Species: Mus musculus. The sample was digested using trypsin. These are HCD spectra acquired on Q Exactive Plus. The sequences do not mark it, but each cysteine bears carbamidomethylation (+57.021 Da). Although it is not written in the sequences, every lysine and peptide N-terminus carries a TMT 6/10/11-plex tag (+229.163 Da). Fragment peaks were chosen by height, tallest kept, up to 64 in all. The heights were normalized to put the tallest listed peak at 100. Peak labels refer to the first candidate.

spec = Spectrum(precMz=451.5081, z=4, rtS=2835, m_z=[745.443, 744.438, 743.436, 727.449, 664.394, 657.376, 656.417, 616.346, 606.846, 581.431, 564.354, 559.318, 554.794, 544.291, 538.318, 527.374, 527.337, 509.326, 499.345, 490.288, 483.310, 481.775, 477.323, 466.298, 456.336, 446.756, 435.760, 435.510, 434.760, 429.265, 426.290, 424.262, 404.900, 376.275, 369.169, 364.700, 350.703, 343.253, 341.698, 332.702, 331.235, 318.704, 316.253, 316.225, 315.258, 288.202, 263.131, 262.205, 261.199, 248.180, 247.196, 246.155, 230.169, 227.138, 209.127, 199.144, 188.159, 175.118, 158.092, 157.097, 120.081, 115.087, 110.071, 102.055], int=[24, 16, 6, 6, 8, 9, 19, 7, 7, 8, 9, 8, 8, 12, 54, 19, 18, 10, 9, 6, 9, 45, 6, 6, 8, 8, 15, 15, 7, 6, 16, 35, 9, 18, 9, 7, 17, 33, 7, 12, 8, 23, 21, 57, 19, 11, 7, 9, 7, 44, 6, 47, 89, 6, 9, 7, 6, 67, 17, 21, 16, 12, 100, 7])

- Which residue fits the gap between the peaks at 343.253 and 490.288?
  Taking the difference yields 147.035, in agreement with methionine (M) with oxidation, residue mass 147.035.

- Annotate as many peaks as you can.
  175.118 (y1 +R); 316.225 (y3++ +VK); 424.262 (y5++ +TD); 481.775 (y6++ +D); 538.318 (y7++ +L); 606.846 (y8++ +H); 404.900 (y8+++); 657.376 (y9++ +T); 343.253 (b1 +L); 490.288 (b2 +M[Oxidation]); 364.700 (b4++ +TH); 158.092 (y1-NH3); 426.290 (b2-CH4SO); 527.337 (b3-CH4SO); 664.394 (b4-CH4SO); 315.258 (a1); 435.510 (parent-CH4SO++++); 110.071 (immonium H); 230.169 (tag ion); 435.760 (parent-CH4SO++++ isotope)

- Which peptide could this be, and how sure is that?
  LM[Oxidation]THLDTDVKR
Est. probability: 99%

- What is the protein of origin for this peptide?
  Chaperone Ric-8A (Ric8a, Q3TIR3), residues 379 to 389.

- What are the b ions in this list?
  b1, b2 and b4.

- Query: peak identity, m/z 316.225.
  That peak, m/z 316.225, is y3++: the last 3 residues (VKR), charge 2+.

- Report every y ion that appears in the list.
  y1, y3, y5, y6, y7, y8 and y9.